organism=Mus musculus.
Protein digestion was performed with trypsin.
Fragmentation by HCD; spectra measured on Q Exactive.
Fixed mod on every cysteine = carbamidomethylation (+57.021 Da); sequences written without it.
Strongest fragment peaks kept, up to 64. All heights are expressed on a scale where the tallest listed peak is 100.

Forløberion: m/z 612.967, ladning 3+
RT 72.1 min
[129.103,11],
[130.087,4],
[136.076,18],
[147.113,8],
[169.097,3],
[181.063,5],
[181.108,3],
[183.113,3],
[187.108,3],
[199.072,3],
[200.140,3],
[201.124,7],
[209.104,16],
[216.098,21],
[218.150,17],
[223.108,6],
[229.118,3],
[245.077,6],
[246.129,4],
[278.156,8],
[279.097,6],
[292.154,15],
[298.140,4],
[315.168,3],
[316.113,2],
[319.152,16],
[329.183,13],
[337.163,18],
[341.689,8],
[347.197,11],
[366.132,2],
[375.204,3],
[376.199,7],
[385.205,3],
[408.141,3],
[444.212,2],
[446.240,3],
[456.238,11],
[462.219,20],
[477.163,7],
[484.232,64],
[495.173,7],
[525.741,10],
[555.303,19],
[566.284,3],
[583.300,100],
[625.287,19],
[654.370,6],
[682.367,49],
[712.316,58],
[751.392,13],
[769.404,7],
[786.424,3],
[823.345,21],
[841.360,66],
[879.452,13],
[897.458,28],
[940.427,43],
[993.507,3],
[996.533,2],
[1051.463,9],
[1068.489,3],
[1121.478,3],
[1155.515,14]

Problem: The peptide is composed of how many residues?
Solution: The peptide has 16 residues.

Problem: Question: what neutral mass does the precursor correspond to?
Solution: Applying (m/z − 1.00728) × 3 yields 1835.879 Da.

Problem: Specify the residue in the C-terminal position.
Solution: Lysine, symbol K.

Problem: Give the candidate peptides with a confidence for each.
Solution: HAQFVVSQVESYDEAK
Est. probability: 99%

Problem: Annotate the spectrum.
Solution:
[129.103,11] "y1-H2O",
[130.087,4] "y1-NH3",
[136.076,18] "imm Y",
[147.113,8] "y1",
[169.097,3] "int. VS-H2O",
[181.063,5] "n/a",
[181.108,3] "a2",
[183.113,3] "n/a",
[187.108,3] "int. VS",
[199.072,3] "n/a",
[200.140,3] "y2-H2O",
[201.124,7] "y2-NH3",
[209.104,16] "b2",
[216.098,21] "int. SQ",
[218.150,17] "y2",
[223.108,6] "n/a",
[229.118,3] "int. VE",
[245.077,6] "int. DE",
[246.129,4] "n/a",
[278.156,8] "n/a",
[279.097,6] "int. YD",
[292.154,15] "b5 2+",
[298.140,4] "n/a",
[315.168,3] "int. VSQ",
[316.113,2] "int. DEA",
[319.152,16] "b3-H2O",
[329.183,13] "y3-H2O",
[337.163,18] "b3",
[341.689,8] "b6 2+",
[347.197,11] "y3",
[366.132,2] "int. SYD",
[375.204,3] "int. QFV",
[376.199,7] "b7-H2O 2+",
[385.205,3] "b7 2+",
[408.141,3] "int. YDE",
[444.212,2] "y4-H2O",
[446.240,3] "int. AQFV",
[456.238,11] "a4",
[462.219,20] "y4",
[477.163,7] "n/a",
[484.232,64] "b4",
[495.173,7] "int. ESYD",
[525.741,10] "y9-H2O 2+",
[555.303,19] "a5",
[566.284,3] "n/a",
[583.300,100] "b5",
[625.287,19] "y5",
[654.370,6] "a6",
[682.367,49] "b6",
[712.316,58] "y6",
[751.392,13] "b7-H2O",
[769.404,7] "b7",
[786.424,3] "n/a",
[823.345,21] "y7-H2O",
[841.360,66] "y7",
[879.452,13] "b8-H2O",
[897.458,28] "b8",
[940.427,43] "y8",
[993.507,3] "n/a",
[996.533,2] "b9",
[1051.463,9] "y9-NH3",
[1068.489,3] "y9",
[1121.478,3] "n/a",
[1155.515,14] "y10"

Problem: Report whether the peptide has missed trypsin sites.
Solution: There are none.

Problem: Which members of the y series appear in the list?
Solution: y1, y2, y3, y4, y5, y6, y7, y8, y9 and y10.